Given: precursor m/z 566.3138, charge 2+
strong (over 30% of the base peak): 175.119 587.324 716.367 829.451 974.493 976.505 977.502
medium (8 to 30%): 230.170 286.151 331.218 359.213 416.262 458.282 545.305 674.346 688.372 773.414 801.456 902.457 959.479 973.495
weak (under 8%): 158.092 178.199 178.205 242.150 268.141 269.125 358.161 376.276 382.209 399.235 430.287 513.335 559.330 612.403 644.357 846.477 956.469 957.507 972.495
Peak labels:
m/z 175.119: y1
m/z 416.262: y3
m/z 545.305: y4
m/z 674.346: y5
m/z 773.414: y6
m/z 359.213: b1
m/z 458.282: b2
m/z 587.324: b3
m/z 716.367: b4
m/z 829.451: b5
m/z 957.507: b6
m/z 158.092: y1-NH3
m/z 286.151: y2-NH3
m/z 399.235: y3-NH3
m/z 331.218: a1
m/z 430.287: a2
m/z 559.330: a3
m/z 688.372: a4
m/z 801.456: a5
m/z 242.150: internal LQ
m/z 358.161: internal VEE
m/z 230.170: intact tag
Top hit: [TMT6plex]-EVEELQR (confident)
Mods: a TMT 6/10/11-plex tag on the N-terminus
Molecular formula: C45[13C]4H83N12[15N]O17
Monoisotopic mass: 1130.6134 Da
Mass error: -0.3 ppm
Intensity explained: 64%
Cleavages seen: 6 of 6
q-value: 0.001
From protein: Regulator of microtubule dynamics protein 3 (Rmdn3, Q3UJU9)
Location: 107-113

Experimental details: Organism of origin: Mus musculus. Proteolytic enzyme: trypsin. The instrument was Orbitrap Fusion Lumos, and the fragmentation method was HCD.